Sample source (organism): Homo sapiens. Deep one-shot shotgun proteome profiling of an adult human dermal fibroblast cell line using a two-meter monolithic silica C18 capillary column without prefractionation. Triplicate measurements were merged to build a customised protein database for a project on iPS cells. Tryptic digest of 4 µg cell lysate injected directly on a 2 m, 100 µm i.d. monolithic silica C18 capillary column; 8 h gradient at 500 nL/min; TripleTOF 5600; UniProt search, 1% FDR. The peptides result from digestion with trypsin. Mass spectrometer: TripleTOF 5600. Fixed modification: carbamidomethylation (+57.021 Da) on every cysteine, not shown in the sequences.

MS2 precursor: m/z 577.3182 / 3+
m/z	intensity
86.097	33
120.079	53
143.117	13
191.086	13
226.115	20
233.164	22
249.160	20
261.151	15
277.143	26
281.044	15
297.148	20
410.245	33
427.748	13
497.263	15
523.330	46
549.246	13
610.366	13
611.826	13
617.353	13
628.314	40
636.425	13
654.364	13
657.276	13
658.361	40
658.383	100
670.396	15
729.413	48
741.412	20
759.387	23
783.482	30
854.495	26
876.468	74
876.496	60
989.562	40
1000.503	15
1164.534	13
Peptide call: MSPGALAIIFAPCLLR (fairly confident)
Formula: C79H132N20O19S2; Calculated mass: 1728.9419 Da; Matched intensity: 37%; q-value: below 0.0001; Order taken from the database: M1-A7, P12-R16
Labelled peaks: [(86.097, "immonium L/I"), (120.079, "immonium F"), (191.086, "a2"), (628.314, "b7"), (658.361, "y5"), (729.413, "y6"), (854.495, "b9"), (876.468, "y7"), (989.562, "y8")]